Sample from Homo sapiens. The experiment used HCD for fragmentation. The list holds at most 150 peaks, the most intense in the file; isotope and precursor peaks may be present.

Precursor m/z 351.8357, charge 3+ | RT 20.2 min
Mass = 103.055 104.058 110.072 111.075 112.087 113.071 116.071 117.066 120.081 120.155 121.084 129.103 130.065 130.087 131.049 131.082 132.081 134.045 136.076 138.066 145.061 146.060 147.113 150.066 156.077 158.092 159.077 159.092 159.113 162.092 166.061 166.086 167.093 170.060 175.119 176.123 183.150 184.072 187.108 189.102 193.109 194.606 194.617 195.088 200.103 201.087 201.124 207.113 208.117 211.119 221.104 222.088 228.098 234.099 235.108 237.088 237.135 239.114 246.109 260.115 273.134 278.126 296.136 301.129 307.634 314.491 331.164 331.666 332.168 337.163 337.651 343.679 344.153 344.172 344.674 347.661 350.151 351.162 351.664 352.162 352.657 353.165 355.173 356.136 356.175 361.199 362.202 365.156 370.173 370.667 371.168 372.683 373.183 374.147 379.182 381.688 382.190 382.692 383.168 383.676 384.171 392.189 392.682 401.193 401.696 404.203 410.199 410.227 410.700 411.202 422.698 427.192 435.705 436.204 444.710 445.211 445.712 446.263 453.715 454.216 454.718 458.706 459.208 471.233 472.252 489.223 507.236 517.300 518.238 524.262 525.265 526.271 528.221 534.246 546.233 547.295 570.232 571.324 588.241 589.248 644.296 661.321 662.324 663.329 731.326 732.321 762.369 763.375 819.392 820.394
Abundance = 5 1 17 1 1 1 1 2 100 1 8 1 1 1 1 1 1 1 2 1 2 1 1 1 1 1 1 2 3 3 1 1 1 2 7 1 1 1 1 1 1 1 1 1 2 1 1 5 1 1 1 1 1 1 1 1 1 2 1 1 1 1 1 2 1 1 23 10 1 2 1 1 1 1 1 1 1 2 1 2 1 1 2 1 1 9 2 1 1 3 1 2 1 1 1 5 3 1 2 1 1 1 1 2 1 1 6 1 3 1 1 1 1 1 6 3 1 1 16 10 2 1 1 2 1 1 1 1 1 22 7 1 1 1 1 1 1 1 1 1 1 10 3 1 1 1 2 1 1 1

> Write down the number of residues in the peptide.
Peptide length = 8 residues.

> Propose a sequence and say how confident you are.
FSGTHYWR
How sure: secure

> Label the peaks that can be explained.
{"120.081": "imm F", "331.164": "y4(2+)", "524.262": "y3", "110.072": "imm H", "453.715": "y7(2+)", "661.321": "y4", "331.666": "y4(2+)+i", "454.216": "y7(2+)+i", "361.199": "y2", "121.084": "imm F+i", "175.119": "y1", "525.265": "y3+i", "410.199": "y6(2+)", "444.710": "y7-18(2+)", "381.688": "y5(2+)", "207.113": "a2", "662.324": "y4+i", "410.700": "y6(2+)+i", "445.211": "y7-18(2+)+i", "382.190": "y5(2+)+i", "454.718": "y7(2+)+2i", "383.168": "int. SGTH", "145.061": "int. SG", "372.683": "y5-18(2+)", "762.369": "y5", "159.092": "imm W", "239.114": "int. TH", "401.193": "y6-18(2+)", "301.129": "int. HY", "136.076": "imm Y", "117.066": "int. SG-28", "362.202": "y2+i", "332.168": "y4(2+)+2i", "344.172": "y2-17", "158.092": "y1-17", "526.271": "y3+2i", "296.136": "int. GTH", "273.134": "int. HY-28", "411.202": "y6(2+)+2i", "373.183": "y5-18(2+)+i", "111.075": "imm H+i", "221.104": "int. TH-18", "819.392": "y6", "131.082": "int. GT-28", "246.109": "int. SGT", "445.712": "y7-18(2+)+2i", "663.329": "y4+2i", "211.119": "int. TH-28", "112.087": "imm R-17", "235.108": "b2", "763.375": "y5+i", "401.696": "y6-18(2+)+i", "159.077": "int. GT", "384.171": "int. SGTH+i", "278.126": "int. GTH-18", "208.117": "a2+i", "176.123": "y1+i", "644.296": "y4-17", "820.394": "y6+i", "350.151": "int. YW", "382.692": "y5(2+)+2i", "507.236": "y3-17", "228.098": "int. SGT-18"}

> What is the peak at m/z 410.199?
m/z 410.199 is identified as y6(2+), representing the last 6 residues (GTHYWR), charge 2+.